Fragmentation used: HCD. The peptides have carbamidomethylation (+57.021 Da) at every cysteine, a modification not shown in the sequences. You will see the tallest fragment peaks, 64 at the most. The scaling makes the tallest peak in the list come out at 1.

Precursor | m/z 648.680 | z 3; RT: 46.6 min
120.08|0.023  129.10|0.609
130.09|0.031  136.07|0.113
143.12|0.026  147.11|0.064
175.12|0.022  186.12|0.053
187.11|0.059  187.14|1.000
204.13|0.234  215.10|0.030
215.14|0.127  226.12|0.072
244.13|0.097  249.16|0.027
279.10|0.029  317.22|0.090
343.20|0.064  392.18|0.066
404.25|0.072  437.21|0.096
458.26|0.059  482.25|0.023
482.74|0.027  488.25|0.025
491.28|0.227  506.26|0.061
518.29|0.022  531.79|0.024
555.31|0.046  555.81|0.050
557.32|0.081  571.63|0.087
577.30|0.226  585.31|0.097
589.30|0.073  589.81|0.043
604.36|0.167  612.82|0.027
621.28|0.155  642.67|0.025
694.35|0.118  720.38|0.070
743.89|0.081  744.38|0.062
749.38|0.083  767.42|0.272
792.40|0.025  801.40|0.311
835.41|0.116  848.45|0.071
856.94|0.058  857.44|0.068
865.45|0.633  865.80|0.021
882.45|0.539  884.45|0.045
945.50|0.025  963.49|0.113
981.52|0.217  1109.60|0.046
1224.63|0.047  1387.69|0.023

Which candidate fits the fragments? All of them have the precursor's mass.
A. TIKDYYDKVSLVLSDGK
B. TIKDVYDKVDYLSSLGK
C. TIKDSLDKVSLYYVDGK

B fits best.

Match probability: 0.99
Fragment assignments: 147.11 [y1+ +K], 204.13 [y2+ +G], 317.22 [y3+ +L], 404.25 [y4+ +S], 491.28 [y5+ +S], 604.36 [y6+ +L], 767.42 [y7+ +Y], 882.45 [y8+ +D], 981.52 [y9+ +V], 1109.60 [y10+ +K], 555.31 [y10++], 1224.63 [y11+ +D], 612.82 [y11++], 1387.69 [y12+ +Y], 694.35 [y12++], 743.89 [y13++ +V], 801.40 [y14++ +D], 865.45 [y15++ +K], 577.30 [y15+++], 215.14 [b2+ +TI], 458.26 [b4+ +KD], 557.32 [b5+ +V], 720.38 [b6+ +Y], 835.41 [b7+ +D], 531.79 [b9++ +KV], 589.30 [b10++ +D], 129.10 [y1-H2O+], 130.09 [y1-NH3+], 186.12 [y2-H2O+], 187.11 [y2-NH3+], 792.40 [y14-H2O++], 856.94 [y15-NH3++], 945.50 [b8-H2O+], 187.14 [a2+], 642.67 [precursor-H2O+++], 215.10 [internal-DV], 244.13 [internal-KD], 279.10 [internal-YD], 343.20 [internal-KDV], 392.18 [internal-DYL], 506.26 [internal-KDVY], 136.07 [immonium Y], 555.81 [y10++ isotope], 857.44 [y15-NH3++ isotope]